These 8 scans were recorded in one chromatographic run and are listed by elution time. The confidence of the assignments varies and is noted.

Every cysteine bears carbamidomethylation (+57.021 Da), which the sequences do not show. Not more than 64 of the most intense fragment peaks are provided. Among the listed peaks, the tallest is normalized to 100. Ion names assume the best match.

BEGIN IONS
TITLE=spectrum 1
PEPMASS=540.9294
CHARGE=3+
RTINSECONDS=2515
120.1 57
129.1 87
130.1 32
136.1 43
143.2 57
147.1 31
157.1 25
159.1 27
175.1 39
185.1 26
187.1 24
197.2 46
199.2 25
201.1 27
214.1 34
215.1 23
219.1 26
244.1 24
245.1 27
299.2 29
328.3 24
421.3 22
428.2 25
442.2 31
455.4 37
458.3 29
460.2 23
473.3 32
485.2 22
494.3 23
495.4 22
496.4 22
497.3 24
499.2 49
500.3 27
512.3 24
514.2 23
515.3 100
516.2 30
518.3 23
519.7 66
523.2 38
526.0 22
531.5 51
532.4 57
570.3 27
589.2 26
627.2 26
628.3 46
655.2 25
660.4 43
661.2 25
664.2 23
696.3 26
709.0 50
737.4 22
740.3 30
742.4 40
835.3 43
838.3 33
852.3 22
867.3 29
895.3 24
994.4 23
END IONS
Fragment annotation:
147.1 → y1
460.2 → y11^3
244.1 → b2
485.2 → b4
664.2 → b11^2
129.1 → y1-H2O
737.4 → y6 or b6
120.1 → F immonium
Possible sequences:
  DKIQHDM(+15.99)DEKAFK - favoured, 75%
  EGLKSMEADEGDIVK - outside chance, 10%
Precursor neutral mass: 1619.766 Da

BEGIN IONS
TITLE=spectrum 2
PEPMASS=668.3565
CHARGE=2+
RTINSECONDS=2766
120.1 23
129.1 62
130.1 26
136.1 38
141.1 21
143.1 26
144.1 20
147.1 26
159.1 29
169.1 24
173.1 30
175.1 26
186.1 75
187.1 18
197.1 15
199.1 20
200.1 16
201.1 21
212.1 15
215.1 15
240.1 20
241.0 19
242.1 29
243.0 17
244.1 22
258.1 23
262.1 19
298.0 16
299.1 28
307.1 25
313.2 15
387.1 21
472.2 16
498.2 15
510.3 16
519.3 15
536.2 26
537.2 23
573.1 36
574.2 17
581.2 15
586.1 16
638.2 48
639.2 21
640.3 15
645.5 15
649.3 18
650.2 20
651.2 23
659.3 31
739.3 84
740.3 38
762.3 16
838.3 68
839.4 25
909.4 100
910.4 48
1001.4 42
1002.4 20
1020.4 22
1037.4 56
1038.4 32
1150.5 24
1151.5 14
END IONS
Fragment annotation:
175.1 → y1
581.2 → y5
638.2 → y6
739.3 → y7
838.3 → y8
909.4 → y9
1037.4 → y10
519.3 → y10^2
1150.5 → y11
186.1 → b2
299.1 → b3
498.2 → b5
1020.4 → y10-NH3
659.3 → p-H2O^2
136.1 → Y immonium
639.2 → y6 iso1
740.3 → y7 iso1
839.4 → y8 iso1
910.4 → y9 iso1
1038.4 → y10 iso1
1151.5 → y11 iso1
Possible sequences:
  GQLQAVTGGYSVR - secure, 99%
PTMs: none; Mass error: +3.1 ppm; Cleavages seen: 8 of 12; Precursor neutral mass: 1334.698 Da

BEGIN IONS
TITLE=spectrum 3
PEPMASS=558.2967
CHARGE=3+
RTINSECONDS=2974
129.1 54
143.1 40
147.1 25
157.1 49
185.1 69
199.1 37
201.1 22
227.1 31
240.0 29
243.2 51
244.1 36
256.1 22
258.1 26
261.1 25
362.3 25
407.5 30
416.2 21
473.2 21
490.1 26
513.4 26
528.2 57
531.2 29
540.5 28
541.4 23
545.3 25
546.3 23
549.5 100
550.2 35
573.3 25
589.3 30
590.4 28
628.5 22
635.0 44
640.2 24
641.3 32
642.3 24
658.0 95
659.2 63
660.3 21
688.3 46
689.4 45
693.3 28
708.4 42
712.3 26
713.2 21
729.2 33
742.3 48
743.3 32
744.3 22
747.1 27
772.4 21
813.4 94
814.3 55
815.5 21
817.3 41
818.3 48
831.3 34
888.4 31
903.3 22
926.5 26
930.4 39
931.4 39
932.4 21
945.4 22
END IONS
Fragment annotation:
147.1 → y1
244.1 → y2
528.2 → y4
641.3 → y5
742.3 → y6
813.4 → y7
407.5 → y7^2
926.5 → y8
635.0 → y11^2
708.4 → y12^2
772.4 → y13^2
258.1 → b2
747.1 → b6
573.3 → b10^2
129.1 → y1-H2O
240.0 → b2-H2O
729.2 → b6-H2O
814.3 → y7 iso1
Possible sequences:
  EQM(+15.99)DNLIATLQRPK - secure, 99%
PTMs: oxidation on M3; Mass error: +4.1 ppm; Cleavages seen: 10 of 13; Precursor neutral mass: 1671.868 Da

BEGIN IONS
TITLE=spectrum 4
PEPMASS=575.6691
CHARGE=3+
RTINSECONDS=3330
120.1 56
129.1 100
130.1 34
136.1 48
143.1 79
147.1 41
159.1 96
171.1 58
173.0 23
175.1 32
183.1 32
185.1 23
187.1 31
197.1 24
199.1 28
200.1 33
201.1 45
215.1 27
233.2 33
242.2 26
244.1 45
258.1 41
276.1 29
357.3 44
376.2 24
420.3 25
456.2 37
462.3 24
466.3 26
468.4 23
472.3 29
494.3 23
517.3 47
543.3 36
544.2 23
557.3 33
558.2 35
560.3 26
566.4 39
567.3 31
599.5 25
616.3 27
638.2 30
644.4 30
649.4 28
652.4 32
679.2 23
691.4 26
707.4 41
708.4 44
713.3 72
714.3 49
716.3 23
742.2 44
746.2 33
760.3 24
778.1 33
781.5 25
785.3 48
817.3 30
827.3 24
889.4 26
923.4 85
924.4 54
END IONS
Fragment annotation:
175.1 → y1
173.0 → y3^2
517.3 → y5
616.3 → y6
713.3 → y7
923.4 → y9
462.3 → y9^2
649.4 → y12^2
742.2 → y13^2
778.1 → y14^2
171.1 → b2
242.2 → b3
143.1 → a2
159.1 → W immonium
924.4 → y9 iso1
Possible sequences:
  VAAWVM(+15.99)KPIPVATVAR - secure, 99%
PTMs: oxidation on M6; Mass error: +2.7 ppm; Cleavages seen: 9 of 15; Protein: Protein HTATIP2 (A0A913XL43); Precursor neutral mass: 1723.985 Da

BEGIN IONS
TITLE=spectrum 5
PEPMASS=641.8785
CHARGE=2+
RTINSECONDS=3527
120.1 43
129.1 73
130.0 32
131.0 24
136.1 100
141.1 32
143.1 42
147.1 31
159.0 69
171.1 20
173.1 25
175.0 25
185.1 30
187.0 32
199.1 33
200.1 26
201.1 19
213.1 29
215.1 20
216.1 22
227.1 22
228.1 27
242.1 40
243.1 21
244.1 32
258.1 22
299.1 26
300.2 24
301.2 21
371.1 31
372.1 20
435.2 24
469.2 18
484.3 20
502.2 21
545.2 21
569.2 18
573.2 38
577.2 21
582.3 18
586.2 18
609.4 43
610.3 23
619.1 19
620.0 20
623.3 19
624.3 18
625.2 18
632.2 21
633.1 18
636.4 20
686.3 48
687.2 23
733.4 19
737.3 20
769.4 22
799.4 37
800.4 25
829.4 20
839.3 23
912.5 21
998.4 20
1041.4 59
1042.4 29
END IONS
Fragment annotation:
175.0 → y1
502.2 → y5
573.2 → y6
686.3 → y7
799.4 → y8
912.5 → y9
1041.4 → y10
242.1 → b2
371.1 → b3
484.3 → b4
569.2 → a5
687.2 → y7 iso1
1042.4 → y10 iso1
Possible sequences:
  IQELLLAAQAGR - probable, 95%
PTMs: none; Mass error: +1.5 ppm; Cleavages seen: 7 of 11; Protein: Arf-GAP domain-containing protein (A0A913WTF6); Precursor neutral mass: 1281.742 Da

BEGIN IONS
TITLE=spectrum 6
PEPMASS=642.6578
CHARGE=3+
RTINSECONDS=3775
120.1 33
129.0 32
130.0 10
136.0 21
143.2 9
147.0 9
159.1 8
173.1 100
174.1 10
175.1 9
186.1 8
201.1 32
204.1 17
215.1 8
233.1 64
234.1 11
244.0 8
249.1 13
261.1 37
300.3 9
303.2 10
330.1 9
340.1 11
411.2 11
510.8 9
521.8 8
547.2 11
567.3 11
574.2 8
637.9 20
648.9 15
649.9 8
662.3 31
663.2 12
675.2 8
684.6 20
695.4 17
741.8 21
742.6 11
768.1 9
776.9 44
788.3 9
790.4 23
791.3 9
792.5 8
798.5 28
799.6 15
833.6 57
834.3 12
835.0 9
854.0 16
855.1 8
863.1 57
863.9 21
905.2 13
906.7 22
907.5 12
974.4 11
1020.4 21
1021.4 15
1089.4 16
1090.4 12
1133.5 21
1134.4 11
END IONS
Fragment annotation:
147.0 → y1
204.1 → y2
303.2 → y3
547.2 → y5
675.2 → y6
788.3 → y7
974.4 → y9
1089.4 → y10
637.9 → y12^2
695.4 → y13^2
776.9 → y14^2
833.6 → y15^2
261.1 → b2
129.0 → y1-H2O
186.1 → y2-H2O
244.0 → b2-NH3
233.1 → a2
120.1 → F immonium
136.0 → Y immonium
1090.4 → y10 iso1
Possible sequences:
  LFLYDGKDGELQDEVGK - secure, 99%
PTMs: none; Mass error: +5.1 ppm; Cleavages seen: 12 of 16; Protein: Actin-interacting protein 1 (A0A913X0L7); Precursor neutral mass: 1924.952 Da

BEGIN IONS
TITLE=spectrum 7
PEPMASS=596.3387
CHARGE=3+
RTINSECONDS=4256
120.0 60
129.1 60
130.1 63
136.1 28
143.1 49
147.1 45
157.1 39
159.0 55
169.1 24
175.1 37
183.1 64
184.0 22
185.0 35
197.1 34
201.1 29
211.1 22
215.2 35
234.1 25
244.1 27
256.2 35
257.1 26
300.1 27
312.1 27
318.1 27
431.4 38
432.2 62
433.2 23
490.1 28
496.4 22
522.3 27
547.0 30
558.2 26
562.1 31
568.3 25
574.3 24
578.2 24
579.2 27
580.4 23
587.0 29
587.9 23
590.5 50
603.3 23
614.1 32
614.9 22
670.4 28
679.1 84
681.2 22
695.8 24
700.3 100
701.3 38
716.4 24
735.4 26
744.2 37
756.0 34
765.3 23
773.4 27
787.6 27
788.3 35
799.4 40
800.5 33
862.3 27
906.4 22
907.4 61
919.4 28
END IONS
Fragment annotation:
147.1 → y1
603.3 → y5
700.3 → y6
799.4 → y7
679.1 → y12^2
735.4 → y13^2
318.1 → b3
129.1 → y1-H2O
175.1 → a2
300.1 → b3-H2O or y8^3
590.5 → p-H2O^3
120.0 → F immonium
701.3 → y6 iso1
Possible sequences:
  TTDLPVDFVVPSLQKK - probable, 90%
PTMs: none; Mass error: +3.7 ppm; Cleavages seen: 6 of 15; Protein: Heat shock 70 kDa protein 4-like (A0A913XJ67); Precursor neutral mass: 1785.994 Da

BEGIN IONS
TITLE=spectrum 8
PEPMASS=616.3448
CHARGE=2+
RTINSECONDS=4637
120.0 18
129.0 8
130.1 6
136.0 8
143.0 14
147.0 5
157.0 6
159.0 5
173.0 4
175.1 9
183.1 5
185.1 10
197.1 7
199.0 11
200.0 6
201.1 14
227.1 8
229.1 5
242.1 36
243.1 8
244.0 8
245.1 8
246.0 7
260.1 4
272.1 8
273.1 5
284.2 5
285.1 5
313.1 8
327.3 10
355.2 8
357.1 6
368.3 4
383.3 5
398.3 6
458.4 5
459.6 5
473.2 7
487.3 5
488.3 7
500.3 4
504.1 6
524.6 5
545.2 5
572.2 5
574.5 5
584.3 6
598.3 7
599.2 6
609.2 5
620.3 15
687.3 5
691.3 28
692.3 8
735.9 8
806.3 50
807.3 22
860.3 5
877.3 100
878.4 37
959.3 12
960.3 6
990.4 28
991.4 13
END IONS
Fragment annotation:
175.1 → y1
473.2 → y4
620.3 → y5
691.3 → y6
806.3 → y7
877.3 → y8
990.4 → y9
129.0 → b2
242.1 → b3
355.2 → b4
157.0 → y1-H2O
229.1 → y2-NH3
860.3 → y8-NH3
398.3 → a5
584.3 → a7
120.0 → F immonium
692.3 → y6 iso1
807.3 → y7 iso1
878.4 → y8 iso1
991.4 → y9 iso1
Possible sequences:
  AGLIADAFNLAR - secure, 99%
PTMs: none; Mass error: +2.4 ppm; Cleavages seen: 8 of 11; Precursor neutral mass: 1230.675 Da

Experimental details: Derived from Exaiptasia diaphana. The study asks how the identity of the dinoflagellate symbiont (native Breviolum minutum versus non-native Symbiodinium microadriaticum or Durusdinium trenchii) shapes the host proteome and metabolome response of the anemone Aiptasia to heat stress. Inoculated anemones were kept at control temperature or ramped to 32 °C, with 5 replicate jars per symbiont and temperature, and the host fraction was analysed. Recorded for this sample: material: host tissue fraction (symbionts removed). Enzyme: trypsin. These are HCD spectra acquired on Orbitrap Fusion Lumos. Fragments were measured at unit resolution, so match them within 0.5 m/z.